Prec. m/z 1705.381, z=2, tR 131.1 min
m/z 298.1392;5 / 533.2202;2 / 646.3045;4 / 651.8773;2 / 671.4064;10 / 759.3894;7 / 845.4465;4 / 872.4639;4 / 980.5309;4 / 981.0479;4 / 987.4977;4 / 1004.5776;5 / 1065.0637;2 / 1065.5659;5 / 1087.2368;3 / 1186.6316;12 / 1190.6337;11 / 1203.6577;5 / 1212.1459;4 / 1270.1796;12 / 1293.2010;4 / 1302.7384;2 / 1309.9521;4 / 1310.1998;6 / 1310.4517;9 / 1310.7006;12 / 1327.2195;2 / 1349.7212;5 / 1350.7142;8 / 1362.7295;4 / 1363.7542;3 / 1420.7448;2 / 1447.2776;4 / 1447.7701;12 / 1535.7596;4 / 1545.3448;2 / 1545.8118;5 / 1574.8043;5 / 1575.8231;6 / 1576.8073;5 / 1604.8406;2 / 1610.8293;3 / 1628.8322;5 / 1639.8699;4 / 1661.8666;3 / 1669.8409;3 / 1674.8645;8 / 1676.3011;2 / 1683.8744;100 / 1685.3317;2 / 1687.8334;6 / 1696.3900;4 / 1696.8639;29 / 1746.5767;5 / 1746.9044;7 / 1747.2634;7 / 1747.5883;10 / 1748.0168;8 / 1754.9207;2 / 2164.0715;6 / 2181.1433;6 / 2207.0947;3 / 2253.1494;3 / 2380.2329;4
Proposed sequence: MAC[Carbamidomethyl]AVLLLDKAPTFHHMQVLVNTVK[Carbamidomethyl]QEMK (confidence 20%); MAC[Carbamidomethyl]AVLLLDKAPTFHHMQVLVNTVKQE[Carbamidomethyl]MK (confidence 5%); other (confidence 75%)
Marked peaks (first sequence): {"b5": 533.2202, "b6": 646.3045, "b7": 759.3894, "b8": 872.4639, "b9": 987.4977, "b11": 1186.6316, "y20²⁺": 1212.1459, "y13": 1604.8406, "y28²⁺": 1639.8699, "parent-H2O²⁺": 1696.3900, "parent-NH3²⁺": 1696.8639, "b19": 2164.0715, "y18-NH3": 2207.0947}

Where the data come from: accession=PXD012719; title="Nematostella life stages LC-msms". Species sampled: Nematostella vectensis. Digest: trypsin. Acquired on Q Exactive with HCD.